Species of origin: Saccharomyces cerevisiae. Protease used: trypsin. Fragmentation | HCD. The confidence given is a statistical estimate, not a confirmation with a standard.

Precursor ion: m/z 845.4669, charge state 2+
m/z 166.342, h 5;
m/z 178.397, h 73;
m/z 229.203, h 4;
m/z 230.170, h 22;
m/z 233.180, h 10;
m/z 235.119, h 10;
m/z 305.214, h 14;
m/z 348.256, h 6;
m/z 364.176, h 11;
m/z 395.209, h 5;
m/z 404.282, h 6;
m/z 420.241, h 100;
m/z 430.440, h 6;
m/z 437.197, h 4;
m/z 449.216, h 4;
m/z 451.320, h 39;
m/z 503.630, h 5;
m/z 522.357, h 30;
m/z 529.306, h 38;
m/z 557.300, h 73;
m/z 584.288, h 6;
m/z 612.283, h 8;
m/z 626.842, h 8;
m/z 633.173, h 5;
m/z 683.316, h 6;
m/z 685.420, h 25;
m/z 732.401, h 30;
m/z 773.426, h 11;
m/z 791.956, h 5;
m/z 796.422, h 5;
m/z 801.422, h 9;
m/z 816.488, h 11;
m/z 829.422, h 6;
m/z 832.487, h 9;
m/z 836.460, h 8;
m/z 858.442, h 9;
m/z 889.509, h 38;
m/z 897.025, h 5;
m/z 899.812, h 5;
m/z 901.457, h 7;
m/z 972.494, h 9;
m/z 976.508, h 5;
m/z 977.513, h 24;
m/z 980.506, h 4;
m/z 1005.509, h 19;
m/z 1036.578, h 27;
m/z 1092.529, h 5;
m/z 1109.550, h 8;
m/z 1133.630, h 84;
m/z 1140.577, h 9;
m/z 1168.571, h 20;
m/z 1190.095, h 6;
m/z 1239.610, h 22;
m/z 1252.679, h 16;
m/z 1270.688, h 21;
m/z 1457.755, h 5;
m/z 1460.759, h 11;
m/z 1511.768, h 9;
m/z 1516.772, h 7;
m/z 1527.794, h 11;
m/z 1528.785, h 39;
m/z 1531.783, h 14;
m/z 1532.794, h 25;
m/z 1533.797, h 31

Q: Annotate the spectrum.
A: y1 = 451.32; y2 = 522.36; y3 = 685.42; y4 = 832.49; y5 = 889.51; y6 = 1036.58; y7 = 1133.63; y8 = 1270.69; b1 = 420.24; b2 = 557.30; b4 = 801.42; b5 = 858.44; b6 = 1005.51; b7 = 1168.57; b8 = 1239.61; a2 = 529.31; a4 = 773.43; a6 = 977.51; a7 = 1140.58; parent-H2O(2+) = 836.46; int(HP) = 235.12; int(PFGF) = 449.22; int(PFGFY) = 612.28; int(PFGFYA) = 683.32; tag ion = 305.21

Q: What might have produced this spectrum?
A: {"(+304.21)-DHPFGFYAK(+304.21)": "99%"}